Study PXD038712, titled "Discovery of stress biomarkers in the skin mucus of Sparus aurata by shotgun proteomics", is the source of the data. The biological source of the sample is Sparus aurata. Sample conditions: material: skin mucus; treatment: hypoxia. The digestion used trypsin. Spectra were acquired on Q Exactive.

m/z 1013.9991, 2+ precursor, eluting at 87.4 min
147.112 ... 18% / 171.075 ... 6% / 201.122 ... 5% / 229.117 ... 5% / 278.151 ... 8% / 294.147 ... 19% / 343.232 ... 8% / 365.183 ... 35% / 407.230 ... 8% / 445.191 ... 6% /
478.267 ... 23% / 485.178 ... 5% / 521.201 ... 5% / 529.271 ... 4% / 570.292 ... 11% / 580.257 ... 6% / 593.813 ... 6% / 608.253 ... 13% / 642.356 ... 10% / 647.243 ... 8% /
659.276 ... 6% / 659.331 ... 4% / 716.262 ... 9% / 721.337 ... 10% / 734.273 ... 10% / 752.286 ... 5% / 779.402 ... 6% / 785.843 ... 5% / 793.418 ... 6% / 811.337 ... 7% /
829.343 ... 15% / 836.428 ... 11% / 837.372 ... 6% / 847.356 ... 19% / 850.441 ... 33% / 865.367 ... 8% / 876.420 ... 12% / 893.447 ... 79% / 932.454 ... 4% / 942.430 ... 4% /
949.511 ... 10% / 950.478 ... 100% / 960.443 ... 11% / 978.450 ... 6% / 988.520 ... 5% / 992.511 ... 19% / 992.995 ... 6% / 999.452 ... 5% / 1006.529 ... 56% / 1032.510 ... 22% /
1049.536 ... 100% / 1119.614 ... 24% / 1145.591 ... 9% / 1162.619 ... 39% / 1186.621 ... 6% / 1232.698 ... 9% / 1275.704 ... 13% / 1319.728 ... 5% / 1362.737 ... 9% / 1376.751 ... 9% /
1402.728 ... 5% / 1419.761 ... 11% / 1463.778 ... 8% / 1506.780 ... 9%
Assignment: TSMGGSSGSLIGVGGGSR[+0.9840]ISMK (high)
PTMs: citrullination on R18
Calculated mass: 2025.9823 Da
Intensity explained: 54%
Bond coverage: 14 of 21
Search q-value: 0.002
Source protein: Keratin, type I cytoskeletal 13-like (LOC115575999, A0A671WD09)
Observed mass: 2025.984 Da
Order not shown by the fragments: T1-S6, G16-R18
Fragment assignments:
147.112 ... 18% "y1" / 171.075 ... 6% "b2-H2O" / 201.122 ... 5% "internal SL" / 229.117 ... 5% "?" / 278.151 ... 8% "y2" / 294.147 ... 19% "?" / 343.232 ... 8% "?" / 365.183 ... 35% "y3" / 407.230 ... 8% "?" / 445.191 ... 6% "?" /
478.267 ... 23% "y4" / 485.178 ... 5% "?" / 521.201 ... 5% "b6" / 529.271 ... 4% "?" / 570.292 ... 11% "?" / 580.257 ... 6% "?" / 593.813 ... 6% "?" / 608.253 ... 13% "?" / 642.356 ... 10% "?" / 647.243 ... 8% "b8-H2O" /
659.276 ... 6% "?" / 659.331 ... 4% "?" / 716.262 ... 9% "?" / 721.337 ... 10% "?" / 734.273 ... 10% "b9-H2O" / 752.286 ... 5% "b9" / 779.402 ... 6% "y7" / 785.843 ... 5% "?" / 793.418 ... 6% "?" / 811.337 ... 7% "?" /
829.343 ... 15% "?" / 836.428 ... 11% "y8" / 837.372 ... 6% "a10" / 847.356 ... 19% "b10-H2O" / 850.441 ... 33% "?" / 865.367 ... 8% "b10" / 876.420 ... 12% "y9-NH3" / 893.447 ... 79% "y9" / 932.454 ... 4% "?" / 942.430 ... 4% "?" /
949.511 ... 10% "?" / 950.478 ... 100% "?" / 960.443 ... 11% "b11-H2O" / 978.450 ... 6% "b11" / 988.520 ... 5% "?" / 992.511 ... 19% "y10" / 992.995 ... 6% "?" / 999.452 ... 5% "?" / 1006.529 ... 56% "?" / 1032.510 ... 22% "y11-NH3" /
1049.536 ... 100% "y11" / 1119.614 ... 24% "?" / 1145.591 ... 9% "y12-NH3" / 1162.619 ... 39% "y12" / 1186.621 ... 6% "?" / 1232.698 ... 9% "?" / 1275.704 ... 13% "y13" / 1319.728 ... 5% "?" / 1362.737 ... 9% "y14" / 1376.751 ... 9% "?" /
1402.728 ... 5% "y15-NH3" / 1419.761 ... 11% "y15" / 1463.778 ... 8% "?" / 1506.780 ... 9% "y16"